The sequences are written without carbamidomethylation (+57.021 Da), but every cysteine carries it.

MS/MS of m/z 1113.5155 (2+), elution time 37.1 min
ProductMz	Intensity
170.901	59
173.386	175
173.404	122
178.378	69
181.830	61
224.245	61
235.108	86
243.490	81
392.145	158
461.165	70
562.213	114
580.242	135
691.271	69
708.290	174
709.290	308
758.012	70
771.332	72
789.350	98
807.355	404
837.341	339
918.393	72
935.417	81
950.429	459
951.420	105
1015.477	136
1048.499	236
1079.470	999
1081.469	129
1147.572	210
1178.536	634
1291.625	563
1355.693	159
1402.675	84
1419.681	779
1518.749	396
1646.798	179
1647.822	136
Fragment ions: 580.242 (y4) | 709.290 (y5 +E) | 837.341 (y6 +Q) | 950.429 (y7 +L) | 1079.470 (y8 +E) | 1178.536 (y9 +V) | 1291.625 (y10 +L) | 1419.681 (y11 +Q) | 1518.749 (y12 +V) | 392.145 (b3 +DFE) | 708.290 (b6 +STQ) | 807.355 (b7 +V) | 935.417 (b8 +Q) | 1048.499 (b9 +L) | 1147.572 (b10 +V) | 1646.798 (b14) | 691.271 (y5-H2O) | 1015.477 (y8-CH4SO) | 1355.693 (y11-CH4SO) | 1402.675 (y11-NH3) | 461.165 (b4-H2O) | 562.213 (b5-H2O) | 789.350 (b7-H2O) | 918.393 (b8-NH3) | 235.108 (a2)
Candidate: DFESTQVQLVELQEEM[+15.9949]ER
P(correct): 99%
Alternatives: none found
Mass error: +0.3 ppm | Explained intensity: 86% | Backbone bonds with an ion: 10 of 17 | Cleavage: one end was not made by the enzyme | Order taken from the database: D1-E3, S4-Q6, E15-R18

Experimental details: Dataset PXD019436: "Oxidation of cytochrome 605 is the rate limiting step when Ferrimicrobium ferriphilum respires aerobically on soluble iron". The biological source of the sample is Ferrimicrobium acidiphilum DSM 19497. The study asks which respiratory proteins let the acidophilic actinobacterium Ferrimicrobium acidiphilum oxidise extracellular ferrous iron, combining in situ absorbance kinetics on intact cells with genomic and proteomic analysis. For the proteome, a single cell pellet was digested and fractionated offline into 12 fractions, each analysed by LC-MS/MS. Sample details: run type: fraction series; strain: DSM 19497; material: cells; fraction: basic reverse phase fraction 06. Digestion protease: trypsin. Fragmentation by HCD; spectra measured on Orbitrap Fusion.